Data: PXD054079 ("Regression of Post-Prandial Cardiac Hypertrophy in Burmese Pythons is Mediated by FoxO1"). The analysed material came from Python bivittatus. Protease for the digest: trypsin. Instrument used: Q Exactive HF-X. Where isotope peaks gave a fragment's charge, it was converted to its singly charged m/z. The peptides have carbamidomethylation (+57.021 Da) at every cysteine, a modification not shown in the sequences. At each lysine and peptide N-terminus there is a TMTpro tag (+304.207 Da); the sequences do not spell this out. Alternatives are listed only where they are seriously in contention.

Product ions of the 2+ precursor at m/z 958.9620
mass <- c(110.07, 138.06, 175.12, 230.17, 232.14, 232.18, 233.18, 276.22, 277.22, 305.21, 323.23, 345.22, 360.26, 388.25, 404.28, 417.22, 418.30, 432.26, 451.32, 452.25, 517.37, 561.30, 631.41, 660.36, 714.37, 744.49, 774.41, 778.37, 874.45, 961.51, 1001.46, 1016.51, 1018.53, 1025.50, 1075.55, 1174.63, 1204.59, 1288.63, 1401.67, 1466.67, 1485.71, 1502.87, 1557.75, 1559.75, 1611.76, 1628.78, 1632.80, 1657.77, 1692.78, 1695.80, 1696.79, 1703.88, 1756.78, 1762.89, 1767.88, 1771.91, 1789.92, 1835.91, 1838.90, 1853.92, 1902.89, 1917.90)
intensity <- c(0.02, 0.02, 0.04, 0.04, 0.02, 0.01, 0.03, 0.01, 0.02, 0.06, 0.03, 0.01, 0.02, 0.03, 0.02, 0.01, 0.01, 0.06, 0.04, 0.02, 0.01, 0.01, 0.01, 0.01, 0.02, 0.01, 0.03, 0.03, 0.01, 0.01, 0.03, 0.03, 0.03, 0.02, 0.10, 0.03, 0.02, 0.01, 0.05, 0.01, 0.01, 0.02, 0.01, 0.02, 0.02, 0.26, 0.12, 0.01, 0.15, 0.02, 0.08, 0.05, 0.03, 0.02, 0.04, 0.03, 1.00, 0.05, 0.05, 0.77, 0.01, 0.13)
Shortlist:
#1 M(ox)GGM(ox)EGPFGGVESLGR (very likely)
Monoisotopic mass: 1915.9093 Da | Explained intensity: 13% | Bonds covered: 11 of 15 | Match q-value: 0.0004 | Organism: Python bivittatus | Precursor neutral mass: 1915.909 Da | Order taken from the database: G2-M4, P7-F8
Annotated peaks:
mz,ion
1075.55,y11
305.21,tag ion
432.26,y4
1401.67,y15-CH4SO
175.12,y1
1018.53,y10
774.41,y8
778.37,b5-CH4SO
452.25,b1
1204.59,y12
232.14,y2
660.36,y6
561.30,y5
345.22,y3